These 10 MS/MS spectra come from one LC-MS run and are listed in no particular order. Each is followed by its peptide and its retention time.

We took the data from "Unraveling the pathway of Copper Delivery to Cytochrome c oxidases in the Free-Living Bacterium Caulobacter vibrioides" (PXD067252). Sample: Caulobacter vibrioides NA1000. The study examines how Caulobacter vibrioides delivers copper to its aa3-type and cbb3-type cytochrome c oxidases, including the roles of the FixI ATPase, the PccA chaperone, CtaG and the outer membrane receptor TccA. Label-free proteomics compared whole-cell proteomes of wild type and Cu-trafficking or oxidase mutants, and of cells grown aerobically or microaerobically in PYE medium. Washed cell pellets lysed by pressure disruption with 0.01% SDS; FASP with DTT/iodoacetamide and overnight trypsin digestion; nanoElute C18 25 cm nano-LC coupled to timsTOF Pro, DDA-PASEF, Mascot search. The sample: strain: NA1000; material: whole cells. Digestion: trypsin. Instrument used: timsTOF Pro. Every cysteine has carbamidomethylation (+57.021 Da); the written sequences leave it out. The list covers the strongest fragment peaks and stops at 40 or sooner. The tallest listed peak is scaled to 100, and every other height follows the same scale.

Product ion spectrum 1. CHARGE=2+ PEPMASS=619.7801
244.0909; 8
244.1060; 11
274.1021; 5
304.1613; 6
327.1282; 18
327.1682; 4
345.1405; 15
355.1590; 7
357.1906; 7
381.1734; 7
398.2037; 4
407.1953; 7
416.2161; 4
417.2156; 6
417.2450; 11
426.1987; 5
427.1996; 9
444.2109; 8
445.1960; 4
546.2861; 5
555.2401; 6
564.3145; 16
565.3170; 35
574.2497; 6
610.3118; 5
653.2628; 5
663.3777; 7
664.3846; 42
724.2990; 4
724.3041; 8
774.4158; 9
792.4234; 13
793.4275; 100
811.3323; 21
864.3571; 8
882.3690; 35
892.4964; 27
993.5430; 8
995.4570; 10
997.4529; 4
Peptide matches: {"GWIASAMDMEK": "99%"}
Explained peaks: 882.3690: y(8), 811.3323: y(7), 244.1060: b(2), 995.4570: y(9), 864.3571: y(8)-H2O, 357.1906: b(3), 407.1953: y(3), 653.2628: y(5), 724.2990: y(6)
Probable co-eluting peptide: AGDTVEVFLER, 2+, precursor 618.32. Ions: 244.0909: b(3), 304.1613: y(2), 345.1405: b(4), 417.2450: y(3), 444.2109: b(5), 564.3145: y(4), 663.3777: y(5), 792.4234: y(6)
tR = 37.1 min

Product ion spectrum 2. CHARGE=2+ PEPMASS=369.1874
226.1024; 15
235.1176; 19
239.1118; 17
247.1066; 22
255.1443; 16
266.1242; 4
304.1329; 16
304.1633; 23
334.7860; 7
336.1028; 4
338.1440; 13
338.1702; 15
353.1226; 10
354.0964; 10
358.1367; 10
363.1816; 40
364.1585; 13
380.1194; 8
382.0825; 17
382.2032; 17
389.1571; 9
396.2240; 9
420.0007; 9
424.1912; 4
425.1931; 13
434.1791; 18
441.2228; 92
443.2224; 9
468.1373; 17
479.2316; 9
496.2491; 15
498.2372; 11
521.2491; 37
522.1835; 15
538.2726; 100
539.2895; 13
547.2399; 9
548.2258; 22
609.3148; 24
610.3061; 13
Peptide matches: {"GAAPHER": "98%"}
Explained peaks: 538.2726: y(4), 441.2228: y(3), 521.2491: y(4)-NH3, 609.3148: y(5), 304.1633: y(2), 364.1585: internal PHE, 424.1912: y(3)-NH3
tR = 1.2 min

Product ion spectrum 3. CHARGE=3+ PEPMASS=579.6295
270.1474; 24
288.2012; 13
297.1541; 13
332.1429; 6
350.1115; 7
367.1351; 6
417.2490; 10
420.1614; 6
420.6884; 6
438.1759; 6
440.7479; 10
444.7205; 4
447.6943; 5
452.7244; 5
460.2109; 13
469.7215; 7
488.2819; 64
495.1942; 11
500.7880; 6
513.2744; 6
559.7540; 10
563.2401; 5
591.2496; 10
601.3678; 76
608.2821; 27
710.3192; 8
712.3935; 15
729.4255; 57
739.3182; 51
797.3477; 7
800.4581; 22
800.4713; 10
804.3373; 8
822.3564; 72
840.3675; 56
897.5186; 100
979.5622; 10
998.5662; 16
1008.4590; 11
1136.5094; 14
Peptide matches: {"DNHAGLMTPAQIAELR": "99%"}
Explained peaks: 897.5186: y(8), 601.3678: y(5), 822.3564: b(8)-H2O, 488.2819: y(4), 729.4255: y(6), 840.3675: b(8), 739.3182: b(7), 608.2821: b(6), 270.1474: internal TPA, 800.4581: y(7), 998.5662: y(9), 712.3935: y(6)-NH3, 1136.5094: b(11), 460.2109: b(9)-H2O 2+, 297.1541: internal PAQ, 288.2012: y(2), 1008.4590: b(10), 495.1942: b(5), 417.2490: y(3), 440.7479: y(8)-NH3 2+, 559.7540: b(11)-H2O 2+, 591.2496: b(6)-NH3, 350.1115: b(3)-NH3, 420.6884: b(8) 2+, 367.1351: b(3), 420.1614: b(4)-H2O, 438.1759: b(4)
tR = 37.6 min

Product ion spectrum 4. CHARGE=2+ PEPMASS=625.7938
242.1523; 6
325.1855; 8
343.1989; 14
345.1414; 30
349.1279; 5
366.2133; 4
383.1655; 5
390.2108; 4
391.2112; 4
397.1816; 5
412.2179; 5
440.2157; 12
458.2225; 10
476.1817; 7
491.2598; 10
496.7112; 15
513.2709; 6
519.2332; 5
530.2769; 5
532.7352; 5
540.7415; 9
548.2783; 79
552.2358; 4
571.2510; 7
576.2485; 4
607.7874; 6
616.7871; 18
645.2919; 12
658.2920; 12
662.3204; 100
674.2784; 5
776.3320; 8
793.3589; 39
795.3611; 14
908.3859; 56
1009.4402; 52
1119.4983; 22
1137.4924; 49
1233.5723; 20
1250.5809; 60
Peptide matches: {"LGATDMNGTTNR": "99%"}
Explained peaks: 662.3204: y(6), 548.2783: y(5), 1250.5809: parent, 908.3859: y(8), 1009.4402: y(9), 1137.4924: y(11), 793.3589: y(7), 345.1414: internal GATD, 1119.4983: y(11)-H2O, 616.7871: parent-H2O 2+, 496.7112: y(9)-NH3 2+, 343.1989: b(4), 440.2157: b(5)-H2O, 645.2919: y(6)-NH3, 458.2225: b(5), 491.2598: y(4), 540.7415: y(10) 2+, 776.3320: y(7)-NH3, 325.1855: b(4)-H2O, 571.2510: b(6)-H2O, 242.1523: b(3), 530.2769: y(5)-H2O, 397.1816: y(7) 2+, 390.2108: y(3)
tR = 18.8 min

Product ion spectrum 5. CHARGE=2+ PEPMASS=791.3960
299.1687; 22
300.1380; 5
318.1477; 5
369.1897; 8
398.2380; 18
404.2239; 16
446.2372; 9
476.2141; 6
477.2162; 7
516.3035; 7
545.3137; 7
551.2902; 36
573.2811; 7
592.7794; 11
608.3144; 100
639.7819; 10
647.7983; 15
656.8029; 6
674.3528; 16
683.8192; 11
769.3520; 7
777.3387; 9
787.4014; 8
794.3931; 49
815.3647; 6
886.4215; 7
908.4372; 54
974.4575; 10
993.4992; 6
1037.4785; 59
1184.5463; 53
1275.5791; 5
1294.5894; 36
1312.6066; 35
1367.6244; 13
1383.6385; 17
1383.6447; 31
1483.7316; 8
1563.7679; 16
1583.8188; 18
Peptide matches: {"VVAQFENWGFSAAR": "99%"}
Explained peaks: 608.3144: y(6), 1037.4785: y(9), 908.4372: y(8), 1184.5463: y(10), 794.3931: y(7), 1294.5894: y(11)-H2O, 551.2902: y(5), 1312.6066: y(11), 1383.6447: y(12), 299.1687: internal VAQ, 398.2380: b(4), 404.2239: y(4), 674.3528: b(6), 647.7983: y(11)-H2O 2+, 683.8192: y(12)-NH3 2+, 592.7794: y(10) 2+, 446.2372: internal VAQF, 545.3137: b(5), 656.8029: y(11) 2+, 476.2141: internal AQFE
tR = 39.3 min

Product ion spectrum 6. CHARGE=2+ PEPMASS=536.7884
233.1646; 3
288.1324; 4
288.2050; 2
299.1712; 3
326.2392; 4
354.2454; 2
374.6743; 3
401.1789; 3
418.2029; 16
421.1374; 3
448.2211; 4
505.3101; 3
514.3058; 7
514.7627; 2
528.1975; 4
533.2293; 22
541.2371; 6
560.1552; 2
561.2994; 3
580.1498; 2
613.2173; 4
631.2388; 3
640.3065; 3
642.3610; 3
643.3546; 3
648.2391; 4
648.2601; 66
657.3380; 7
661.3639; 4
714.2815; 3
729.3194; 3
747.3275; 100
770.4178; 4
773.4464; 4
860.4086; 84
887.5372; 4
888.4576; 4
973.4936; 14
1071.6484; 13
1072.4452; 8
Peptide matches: {"VLIVDDNER": "99%"}
Explained peaks: 747.3275: y(6), 860.4086: y(7), 648.2601: y(5), 533.2293: y(4), 418.2029: y(3), 973.4936: y(8), 326.2392: b(3), 729.3194: y(6)-H2O, 401.1789: y(3)-NH3
tR = 26.3 min

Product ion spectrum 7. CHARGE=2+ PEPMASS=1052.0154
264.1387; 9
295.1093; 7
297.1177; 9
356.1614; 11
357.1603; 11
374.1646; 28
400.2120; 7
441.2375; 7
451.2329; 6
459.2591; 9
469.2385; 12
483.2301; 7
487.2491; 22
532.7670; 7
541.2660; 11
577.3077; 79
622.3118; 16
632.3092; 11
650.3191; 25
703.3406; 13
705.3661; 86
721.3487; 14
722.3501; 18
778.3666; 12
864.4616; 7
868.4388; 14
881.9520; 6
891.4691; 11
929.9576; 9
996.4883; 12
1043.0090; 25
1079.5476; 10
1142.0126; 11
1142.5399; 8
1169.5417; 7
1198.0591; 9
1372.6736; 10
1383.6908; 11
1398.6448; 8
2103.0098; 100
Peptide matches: {"SASQLYAGLTDQYGAPAYAR": "99%"}
Explained peaks: 2103.0098: parent, 705.3661: y(7), 577.3077: y(5), 374.1646: b(4), 1043.0090: parent-H2O 2+, 650.3191: b(6), 487.2491: b(5), 721.3487: b(7), 868.4388: y(8), 703.3406: b(7)-H2O, 996.4883: y(9), 778.3666: b(8), 469.2385: b(5)-H2O, 356.1614: b(4)-H2O, 891.4691: b(9), 632.3092: b(6)-H2O, 1398.6448: b(13)
tR = 37.0 min

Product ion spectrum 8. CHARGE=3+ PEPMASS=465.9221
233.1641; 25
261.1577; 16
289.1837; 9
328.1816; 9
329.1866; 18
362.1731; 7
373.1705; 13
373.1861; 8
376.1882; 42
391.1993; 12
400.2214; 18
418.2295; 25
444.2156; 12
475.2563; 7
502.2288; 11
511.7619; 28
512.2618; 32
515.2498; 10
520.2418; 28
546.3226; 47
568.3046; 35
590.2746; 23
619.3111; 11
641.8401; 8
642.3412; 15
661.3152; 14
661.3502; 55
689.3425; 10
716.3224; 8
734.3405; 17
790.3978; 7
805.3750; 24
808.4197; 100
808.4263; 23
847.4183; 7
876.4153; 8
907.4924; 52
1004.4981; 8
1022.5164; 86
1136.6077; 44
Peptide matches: {"LFIDVFDKEAAK": "99%"}
Explained peaks: 808.4197: y(7), 1022.5164: y(9), 661.3502: y(6), 907.4924: y(8), 546.3226: y(5), 376.1882: internal FID, 568.3046: y(10) 2+, 512.2618: y(9) 2+ 13C, 520.2418: internal FDKE, 511.7619: y(9) 2+, 418.2295: y(4), 233.1641: a(2), 400.2214: y(4)-H2O, 261.1577: b(2), 373.1705: internal DKE, 391.1993: internal FDK, 289.1837: y(3), 1004.4981: y(9)-H2O, 641.8401: y(11) 2+, 362.1731: internal DVF, 475.2563: internal FIDV, 790.3978: y(7)-H2O
tR = 39.2 min

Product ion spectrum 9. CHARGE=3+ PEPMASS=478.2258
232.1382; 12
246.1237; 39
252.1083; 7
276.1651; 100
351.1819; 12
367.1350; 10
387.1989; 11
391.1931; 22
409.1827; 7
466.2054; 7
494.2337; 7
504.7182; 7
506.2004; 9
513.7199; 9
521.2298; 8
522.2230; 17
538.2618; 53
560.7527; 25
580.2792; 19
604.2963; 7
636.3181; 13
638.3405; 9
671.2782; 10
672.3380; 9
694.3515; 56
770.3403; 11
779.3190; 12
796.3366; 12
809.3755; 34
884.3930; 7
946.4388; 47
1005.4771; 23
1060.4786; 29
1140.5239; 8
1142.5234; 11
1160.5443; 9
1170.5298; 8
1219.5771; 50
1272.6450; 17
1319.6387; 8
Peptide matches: {"CLVNHDGVFDTR": "99%"}
Explained peaks: 276.1651: y(2), 694.3515: y(6), 538.2618: y(4), 946.4388: y(8), 246.1237: a(2), 809.3755: y(7), 1060.4786: y(9), 391.1931: y(3), 580.2792: y(10) 2+, 1272.6450: y(11), 522.2230: y(9)-NH3 2+, 796.3366: b(7), 779.3190: b(7)-NH3, 1142.5234: y(10)-NH3, 367.1350: internal NHD, 521.2298: y(4)-NH3, 252.1083: internal NH, 466.2054: internal VNHD, 409.1827: internal HDGV
tR = 27.6 min

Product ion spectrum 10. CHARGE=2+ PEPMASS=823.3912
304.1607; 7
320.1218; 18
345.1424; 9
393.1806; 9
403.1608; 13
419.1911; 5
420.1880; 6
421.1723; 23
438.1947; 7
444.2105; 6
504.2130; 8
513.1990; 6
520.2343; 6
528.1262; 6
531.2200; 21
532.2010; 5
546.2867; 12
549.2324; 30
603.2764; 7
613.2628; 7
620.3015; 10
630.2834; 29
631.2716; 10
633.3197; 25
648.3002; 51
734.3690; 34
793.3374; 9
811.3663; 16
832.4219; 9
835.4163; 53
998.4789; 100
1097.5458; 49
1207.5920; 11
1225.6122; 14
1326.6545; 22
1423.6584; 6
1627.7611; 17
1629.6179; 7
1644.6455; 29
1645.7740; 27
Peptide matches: {"GFDTQVYTTSEIER": "99%"}
Explained peaks: 998.4789: y(8), 835.4163: y(7), 648.3002: b(6), 1097.5458: y(9), 734.3690: y(6), 549.2324: b(5), 630.2834: b(6)-H2O, 1645.7740: parent, 633.3197: y(5), 421.1723: b(4), 1326.6545: y(11), 531.2200: b(5)-H2O, 320.1218: b(3), 811.3663: b(7), 1225.6122: y(10), 403.1608: b(4)-H2O, 546.2867: y(4), 1207.5920: y(10)-H2O, 631.2716: b(6)-NH3, 620.3015: a(6), 345.1424: internal DTQ, 304.1607: y(2), 444.2105: internal DTQV, 1423.6584: y(12)-H2O, 532.2010: b(5)-NH3
tR = 32.8 min